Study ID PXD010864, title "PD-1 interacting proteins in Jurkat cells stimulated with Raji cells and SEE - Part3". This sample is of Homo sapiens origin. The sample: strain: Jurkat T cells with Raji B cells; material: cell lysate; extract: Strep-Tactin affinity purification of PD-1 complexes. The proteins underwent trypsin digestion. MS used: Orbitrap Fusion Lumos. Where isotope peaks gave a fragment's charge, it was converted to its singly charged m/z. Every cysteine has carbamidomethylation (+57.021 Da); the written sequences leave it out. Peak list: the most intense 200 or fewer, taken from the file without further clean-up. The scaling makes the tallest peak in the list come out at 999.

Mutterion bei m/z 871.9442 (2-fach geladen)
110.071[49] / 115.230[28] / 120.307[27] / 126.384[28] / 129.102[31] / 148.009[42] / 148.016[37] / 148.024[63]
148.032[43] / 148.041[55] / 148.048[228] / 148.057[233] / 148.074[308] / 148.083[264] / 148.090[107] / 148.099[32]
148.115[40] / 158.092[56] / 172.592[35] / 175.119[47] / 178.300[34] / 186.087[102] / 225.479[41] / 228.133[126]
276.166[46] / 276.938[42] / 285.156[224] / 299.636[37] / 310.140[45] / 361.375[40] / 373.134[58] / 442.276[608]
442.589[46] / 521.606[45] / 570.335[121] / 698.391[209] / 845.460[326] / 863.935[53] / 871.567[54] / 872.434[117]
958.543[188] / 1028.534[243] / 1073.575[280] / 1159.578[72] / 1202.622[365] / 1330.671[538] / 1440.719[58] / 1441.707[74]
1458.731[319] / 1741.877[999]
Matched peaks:
* 175.119 = y1 +R
* 442.276 = y4 +PGL
* 570.335 = y5 +Q
* 698.391 = y6 +Q
* 845.460 = y7 +F
* 958.543 = y8 +L
* 1073.575 = y9 +D
* 1202.622 = y10 +E
* 1330.671 = y11 +Q
* 1458.731 = y12 +Q
* 186.087 = b2 +NA
* 285.156 = b3 +V
* 1440.719 = y12-H2O
* 1441.707 = y12-NH3
* 158.092 = a2
* 228.133 = int. VQ
* 373.134 = int. QED
Rank 1: NAVQQEDLFQQPGLR
Chance of being right: 0.99
Modified residues: none | Cleavages seen: 11 of 14 | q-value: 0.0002 | Observed mass: 1741.874 Da | Stretches of unproven order: N1-A2, P12-L14